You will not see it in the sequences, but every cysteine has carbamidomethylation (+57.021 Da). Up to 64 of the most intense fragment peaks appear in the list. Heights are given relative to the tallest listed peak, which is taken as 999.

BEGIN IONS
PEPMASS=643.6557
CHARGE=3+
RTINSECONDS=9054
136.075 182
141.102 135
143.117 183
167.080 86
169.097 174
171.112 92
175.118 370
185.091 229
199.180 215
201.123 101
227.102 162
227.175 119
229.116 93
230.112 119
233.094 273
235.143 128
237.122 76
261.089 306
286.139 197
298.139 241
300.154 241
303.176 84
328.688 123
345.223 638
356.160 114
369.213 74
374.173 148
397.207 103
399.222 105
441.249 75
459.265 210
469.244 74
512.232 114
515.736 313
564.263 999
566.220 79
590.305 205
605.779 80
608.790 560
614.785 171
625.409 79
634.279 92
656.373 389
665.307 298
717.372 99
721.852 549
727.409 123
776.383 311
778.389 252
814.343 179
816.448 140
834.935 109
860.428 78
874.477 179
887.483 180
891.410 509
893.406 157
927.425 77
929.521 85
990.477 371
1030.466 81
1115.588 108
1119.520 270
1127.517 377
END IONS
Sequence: EMLIITTPHDQEAFQR [confident]
Molecular formula: C84H133N23O27S
Calculated monoisotopic mass: 1927.9462 Da
Precursor mass error: -0.5 ppm
Intensity explained: 36%
Stretches of unproven order: E1-M2, D10-F14
Fragment matches:
175.12 → y1+
303.18 → y2+
893.41 → y7+
1030.47 → y8+
515.74 → y8++
1127.52 → y9+
564.26 → y9++
614.79 → y10++
665.31 → y11++
721.85 → y12++
834.94 → y14++
261.09 → b2+
374.17 → b3+
605.78 → y10-H2O++
356.16 → b3-H2O+
469.24 → b4-H2O+
233.09 → a2+
300.15 → int TTP
Looks chimeric with: APEVDWMGVQR, charge 2, m/z 644.31; its peaks: b2+ 169.10, b3+ 298.14, b4+ 397.21, y4+ 459.27, b5+ 512.23, y5+ 590.31, y6+ 776.38, y7+ 891.41, y8+ 990.48, y9+ 1119.52

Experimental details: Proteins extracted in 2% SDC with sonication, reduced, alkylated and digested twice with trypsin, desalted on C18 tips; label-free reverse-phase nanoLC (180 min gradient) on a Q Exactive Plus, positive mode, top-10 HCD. Protein cleavage by trypsin. The technique used to fragment the peptides was HCD.